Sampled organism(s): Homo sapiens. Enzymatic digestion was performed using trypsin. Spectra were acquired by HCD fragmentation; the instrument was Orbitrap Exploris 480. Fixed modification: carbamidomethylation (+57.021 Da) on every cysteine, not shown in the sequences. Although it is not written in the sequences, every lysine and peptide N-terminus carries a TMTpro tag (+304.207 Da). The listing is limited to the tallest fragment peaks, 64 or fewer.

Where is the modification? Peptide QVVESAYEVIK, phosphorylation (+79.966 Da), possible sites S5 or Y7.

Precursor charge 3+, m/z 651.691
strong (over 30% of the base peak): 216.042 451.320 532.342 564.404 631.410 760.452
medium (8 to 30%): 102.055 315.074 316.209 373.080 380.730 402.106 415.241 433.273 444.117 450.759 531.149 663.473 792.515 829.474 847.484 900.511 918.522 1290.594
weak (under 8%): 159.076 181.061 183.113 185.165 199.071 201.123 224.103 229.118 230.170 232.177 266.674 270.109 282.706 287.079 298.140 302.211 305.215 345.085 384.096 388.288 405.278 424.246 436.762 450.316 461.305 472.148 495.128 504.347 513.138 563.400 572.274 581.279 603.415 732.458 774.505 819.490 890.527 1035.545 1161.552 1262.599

The modification resides on Y7; written in full, QVVESAY(ph)EVIK. There is a fit between b5 at 847.484, b6 at 918.522 and y5 at 1035.545 and Y7, and none between b5 at 847.484, b6 at 918.522 and y5 at 1035.545 and S5.

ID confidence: 99%
Ions assigned: 102.06 = imm(E), 159.08 = internal SA, 201.12 = internal VE-CO, 216.04 = imm(Y(ph)), 229.12 = internal VE, 282.71 = y2++, 287.08 = internal AY(ph)-CO, 305.22 = whole tag, 315.07 = internal AY(ph), 345.09 = internal Y(ph)E-CO, 373.08 = internal Y(ph)E, 384.10 = internal SAY(ph)-H2O, 402.11 = internal SAY(ph), 405.28 = a1, 433.27 = b1, 444.12 = internal AY(ph)E, 451.32 = y1, 472.15 = internal Y(ph)EV, 504.35 = a2, 531.15 = internal ESAY(ph), 532.34 = b2, 564.40 = y2, 603.42 = a3, 631.41 = b3, 663.47 = y3, 732.46 = a4, 760.45 = b4, 774.51 = y4-H2O, 792.52 = y4, 819.49 = a5, 829.47 = b5-H2O, 847.48 = b5, 890.53 = a6, 900.51 = b6-H2O, 918.52 = b6, 1035.55 = y5, 1161.55 = b7, 1262.60 = a8, 1290.59 = b8